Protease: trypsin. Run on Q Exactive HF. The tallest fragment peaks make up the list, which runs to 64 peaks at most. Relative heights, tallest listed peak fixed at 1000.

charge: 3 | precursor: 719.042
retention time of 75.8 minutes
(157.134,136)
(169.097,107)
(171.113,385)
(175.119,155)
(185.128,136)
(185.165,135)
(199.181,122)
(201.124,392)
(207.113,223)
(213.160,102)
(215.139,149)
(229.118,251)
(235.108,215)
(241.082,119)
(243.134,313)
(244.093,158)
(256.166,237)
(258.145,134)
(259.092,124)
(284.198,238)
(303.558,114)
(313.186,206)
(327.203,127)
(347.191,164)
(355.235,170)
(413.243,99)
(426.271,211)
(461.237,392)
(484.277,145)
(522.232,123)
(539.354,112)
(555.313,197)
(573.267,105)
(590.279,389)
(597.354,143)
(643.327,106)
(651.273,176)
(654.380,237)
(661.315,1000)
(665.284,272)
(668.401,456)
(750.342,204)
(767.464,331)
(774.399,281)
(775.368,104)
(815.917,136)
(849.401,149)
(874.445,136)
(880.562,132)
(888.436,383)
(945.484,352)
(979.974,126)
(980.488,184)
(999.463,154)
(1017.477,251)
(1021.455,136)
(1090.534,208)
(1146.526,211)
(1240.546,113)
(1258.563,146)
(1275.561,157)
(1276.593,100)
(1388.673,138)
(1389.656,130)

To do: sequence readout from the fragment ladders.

The precursor at m/z 719.042, charge 3+, has a neutral mass of 2154.104 Da.

y fragments, read from the C-terminus, starting with one water and one proton (19.018):
y 347.191: +328.173 = a gap that this step does not resolve
y 461.237: +114.046 = N
y 590.279: +129.042 = E
y 661.315: +71.036 = A
y 774.399: +113.084 = L/I
y 888.436: +114.037 = N
y 1017.477: +129.041 = E
y 1146.526: +129.049 = E
y 1275.561: +129.035 = E
Difference between MH+ and the last y ion: 879.55 = a gap that this step does not resolve

Beginning at a proton (1.007), read the b ions from the N-terminus:
b2 171.113: +170.106 = a mass that would fit A + V, or G + L/I
b3 284.198: +113.085 = L/I
b4 355.235: +71.037 = A
b5 426.271: +71.036 = A
b6 539.354: +113.083 = L/I
b7 668.401: +129.047 = E
b8 767.464: +99.063 = V
b9 880.562: +113.098 = L/I

Result: (170.106 Da)LAALEVLEEENLAEN(328.173 Da), incomplete where a mass is shown. L = Leu or Ile.

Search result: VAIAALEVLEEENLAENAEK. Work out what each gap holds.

VA accounts for the 170.106 gap (calc. 170.106).
AEK accounts for the 328.173 gap (calc. 328.175).
Total: 2154.106 Da calculated, 2154.104 Da from the precursor.

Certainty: high, 99%
Peak annotations:
- internal AI-28, 157.13
- b2, 171.11
- internal AI, 185.13
- internal VL-28, 185.17
- internal EV-28, 201.12
- internal VL, 213.16
- internal LE-28, 215.14
- internal EV, 229.12
- internal EE-18, 241.08
- internal LE, 243.13
- internal EN, 244.09
- internal AIA, 256.17
- y2-18, 258.15
- internal EE, 259.09
- b3, 284.20
- internal AIAA, 327.20
- y3, 347.19
- b4, 355.24
- b5, 426.27
- y4, 461.24
- b6, 539.35
- y5, 590.28
- y6, 661.32
- b7, 668.40
- b8, 767.46
- y7, 774.40
- b9, 880.56
- y8, 888.44
- y9-18, 999.46
- y9, 1017.48
- y10, 1146.53
- y11-17, 1258.56
- y11, 1275.56
- y12, 1388.67